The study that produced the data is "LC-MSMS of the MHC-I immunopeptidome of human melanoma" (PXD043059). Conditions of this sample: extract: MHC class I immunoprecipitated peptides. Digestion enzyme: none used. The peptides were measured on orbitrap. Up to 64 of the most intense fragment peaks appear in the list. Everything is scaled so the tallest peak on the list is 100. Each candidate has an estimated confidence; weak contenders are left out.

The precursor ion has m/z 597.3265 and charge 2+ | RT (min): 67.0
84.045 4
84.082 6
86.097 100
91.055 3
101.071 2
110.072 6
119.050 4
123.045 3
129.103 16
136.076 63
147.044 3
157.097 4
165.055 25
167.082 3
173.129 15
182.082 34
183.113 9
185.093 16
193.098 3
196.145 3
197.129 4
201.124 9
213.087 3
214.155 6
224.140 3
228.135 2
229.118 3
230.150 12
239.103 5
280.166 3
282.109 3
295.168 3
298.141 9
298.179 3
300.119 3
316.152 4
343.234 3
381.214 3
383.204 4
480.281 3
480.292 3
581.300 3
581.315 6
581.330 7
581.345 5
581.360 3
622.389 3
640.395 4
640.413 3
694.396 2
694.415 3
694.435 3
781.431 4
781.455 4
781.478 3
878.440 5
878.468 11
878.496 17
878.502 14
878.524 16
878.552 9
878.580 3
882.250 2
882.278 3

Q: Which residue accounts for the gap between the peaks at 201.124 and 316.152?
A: The observed gap, 115.028, agrees with the residue mass of aspartate (D), 115.027.

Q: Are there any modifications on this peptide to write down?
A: No.

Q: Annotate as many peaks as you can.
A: immonium K-NH3 at 84.08 | immonium L/I at 86.10 | immonium Y at 136.08 | int. PS-CO at 157.10 | int. PS-H2O at 167.08 | a2 at 173.13 | y1 at 182.08 | b2-H2O at 183.11 | int. PS at 185.09 | b2 at 201.12 | int. DP at 213.09 | int. TK at 230.15 | y2 at 239.10 | int. PSI-H2O at 280.17 | int. SDP-H2O at 282.11 | b3-H2O at 298.14 | int. PSI at 298.18 | int. SDP at 300.12 | b3 at 316.15 | int. ITK at 343.23 | y4 at 480.28 | y5 at 581.33 | y6 at 694.42 | y7 at 781.46 | y8 at 878.50

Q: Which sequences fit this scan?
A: LSDPSITKLGY (confidence 0.99)

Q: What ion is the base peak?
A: It is immonium L/I at m/z 86.097: the immonium ion of leucine or isoleucine.

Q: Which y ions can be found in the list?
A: y1, y2, y4, y5, y6, y7 and y8.